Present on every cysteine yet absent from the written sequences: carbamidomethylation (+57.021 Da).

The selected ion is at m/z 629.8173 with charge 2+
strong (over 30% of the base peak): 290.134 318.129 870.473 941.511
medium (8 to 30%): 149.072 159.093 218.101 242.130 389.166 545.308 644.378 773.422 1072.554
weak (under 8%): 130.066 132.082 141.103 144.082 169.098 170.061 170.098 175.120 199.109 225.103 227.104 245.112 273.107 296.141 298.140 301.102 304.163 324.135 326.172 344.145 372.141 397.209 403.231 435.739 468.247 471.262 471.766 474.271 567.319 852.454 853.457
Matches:
  WMAPEVAAVER [almost certain]
PTMs: none
Molecular formula: C56H87N15O16S
Calculated monoisotopic mass: 1257.6176 Da
Error: +1.9 ppm
Cleavages seen: 10 of 10
Measured neutral mass: 1257.620 Da
Residues the ladder does not order: none
Explained peaks:
175.12  y1
304.16  y2
403.23  y3
474.27  y4
545.31  y5
644.38  y6
773.42  y7
870.47  y8
435.74  y8^2
941.51  y9
471.26  y9^2
1072.55  y10
318.13  b2
389.17  b3
290.13  a2
141.10  internal AP-CO
169.10  internal AP
199.11  internal PE-CO
227.10  internal PE
298.14  internal APE
326.17  internal PEV
397.21  internal APEV
468.25  internal PEVAA
567.32  internal PEVAAV
159.09  immonium W

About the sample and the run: The biological source of the sample is Homo sapiens. Precursors were fragmented using HCD.